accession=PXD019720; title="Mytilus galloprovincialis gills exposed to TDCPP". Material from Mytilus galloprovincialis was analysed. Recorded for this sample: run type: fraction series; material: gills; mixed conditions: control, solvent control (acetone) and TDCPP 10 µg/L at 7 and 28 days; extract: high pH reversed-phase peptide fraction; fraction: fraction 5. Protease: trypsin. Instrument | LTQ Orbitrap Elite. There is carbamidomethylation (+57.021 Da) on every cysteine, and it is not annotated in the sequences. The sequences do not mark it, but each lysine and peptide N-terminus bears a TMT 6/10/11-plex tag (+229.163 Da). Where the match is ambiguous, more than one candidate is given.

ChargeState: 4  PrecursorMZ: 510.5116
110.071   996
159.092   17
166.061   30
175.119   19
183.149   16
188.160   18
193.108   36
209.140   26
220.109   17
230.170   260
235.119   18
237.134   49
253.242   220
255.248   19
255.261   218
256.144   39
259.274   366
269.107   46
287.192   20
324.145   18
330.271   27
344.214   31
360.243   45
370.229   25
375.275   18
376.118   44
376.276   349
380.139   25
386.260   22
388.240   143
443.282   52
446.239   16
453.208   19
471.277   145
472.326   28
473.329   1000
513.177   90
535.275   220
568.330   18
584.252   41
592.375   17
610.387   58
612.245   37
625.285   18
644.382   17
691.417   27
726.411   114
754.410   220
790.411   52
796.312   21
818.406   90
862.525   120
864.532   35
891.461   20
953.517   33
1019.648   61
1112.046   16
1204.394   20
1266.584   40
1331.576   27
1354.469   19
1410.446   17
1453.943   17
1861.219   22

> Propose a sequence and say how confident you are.
GTM(ox)PWHMEDVHPK (confidence 99%)

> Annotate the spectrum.
Imm-H (110.071), Imm-W (159.092), internal-VH-CO (209.140), cleaved tag (230.170), internal-HP (235.119), internal-VH (237.134), internal-HM (269.107), b1 (287.192), internal-WH (324.145), a2 (360.243), b2-H2O (370.229), internal-MED (376.118), y1 (376.276), b2 (388.240), b3-CH4SO (471.277), y2 (473.329), internal-HMED (513.177), b3 (535.275), b4-CH4SO (568.330), y3-H2O (592.375), y3 (610.387), b5-CH4SO (754.410), a5 (790.411), internal-PWHMED (796.312), b5 (818.406), y6 (953.517), b9-CH4SO (1266.584)

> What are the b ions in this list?
b1, b2, b3 and b5.

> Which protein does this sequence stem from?
thiopurine S-methyltransferase (MGAL_10B062599, A0A8B6DL36), residues 10 to 22.

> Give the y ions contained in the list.
y1, y2, y3 and y6.

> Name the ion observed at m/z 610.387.
The annotation at m/z 610.387 is y3, which stands for the last 3 residues (HPK), charge 1+.